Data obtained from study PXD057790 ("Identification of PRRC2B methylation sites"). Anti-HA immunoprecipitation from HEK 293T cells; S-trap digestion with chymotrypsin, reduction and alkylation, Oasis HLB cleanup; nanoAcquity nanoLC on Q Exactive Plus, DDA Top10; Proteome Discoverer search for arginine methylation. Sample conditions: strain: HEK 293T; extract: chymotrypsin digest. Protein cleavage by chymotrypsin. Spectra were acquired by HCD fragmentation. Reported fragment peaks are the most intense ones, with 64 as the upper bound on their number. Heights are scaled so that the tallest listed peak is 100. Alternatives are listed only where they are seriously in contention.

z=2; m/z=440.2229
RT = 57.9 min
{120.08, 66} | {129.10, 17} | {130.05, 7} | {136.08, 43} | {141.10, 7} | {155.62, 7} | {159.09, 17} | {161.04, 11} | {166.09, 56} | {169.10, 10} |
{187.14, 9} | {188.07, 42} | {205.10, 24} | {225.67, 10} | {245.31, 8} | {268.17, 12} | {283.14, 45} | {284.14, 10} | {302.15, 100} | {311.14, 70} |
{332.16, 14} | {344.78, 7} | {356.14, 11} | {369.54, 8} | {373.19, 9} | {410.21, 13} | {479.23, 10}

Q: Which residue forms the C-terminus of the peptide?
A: Tryptophan, i.e. W.

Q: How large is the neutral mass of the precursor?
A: Applying (m/z − 1.00728) × 2 yields 878.431 Da.

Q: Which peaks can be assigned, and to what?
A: 205.10 (y1 +W), 302.15 (y2 +P), 373.19 (y3 +A), 311.14 (b2 +YF), 410.21 (b3 +V), 283.14 (a2), 141.10 (internal PA-CO), 169.10 (internal PA), 268.17 (internal VPA), 120.08 (imm F), 136.08 (imm Y), 159.09 (imm W)

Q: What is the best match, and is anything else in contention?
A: YFVPAPW (prob. 98%)

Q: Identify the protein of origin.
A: AP-2 complex subunit alpha-1 (AP2A1, O95782), residues 250 to 256 (not unique: other genes encoding it, 1).